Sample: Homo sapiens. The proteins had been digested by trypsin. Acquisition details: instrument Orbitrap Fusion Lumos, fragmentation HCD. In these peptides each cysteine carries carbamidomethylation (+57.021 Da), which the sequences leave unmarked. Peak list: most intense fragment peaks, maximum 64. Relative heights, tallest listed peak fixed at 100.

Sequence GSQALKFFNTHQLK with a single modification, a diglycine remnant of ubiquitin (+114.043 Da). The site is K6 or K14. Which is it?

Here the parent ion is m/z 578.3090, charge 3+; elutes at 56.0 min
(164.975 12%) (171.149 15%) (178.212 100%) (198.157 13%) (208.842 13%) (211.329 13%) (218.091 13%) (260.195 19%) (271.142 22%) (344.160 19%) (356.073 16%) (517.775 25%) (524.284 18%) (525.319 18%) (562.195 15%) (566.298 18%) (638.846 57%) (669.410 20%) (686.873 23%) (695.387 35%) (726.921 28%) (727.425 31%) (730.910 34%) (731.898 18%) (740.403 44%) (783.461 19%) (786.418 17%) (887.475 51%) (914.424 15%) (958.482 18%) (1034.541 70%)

K6 fits y8++ at 517.775, y7 at 887.475 and y8 at 1034.541; the alternative, K14, fails to. Site = K6; peptide = GSQALK[+114.0429]FFNTHQLK.

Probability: 99%
Peak identities: y2 260.195, y4 525.319, y6 740.403, y7 887.475, y8 1034.541, y8++ 517.775, y9++ 638.846, y10++ 695.387, y11++ 730.910, b4 344.160, y10-NH3++ 686.873, y12-NH3++ 786.418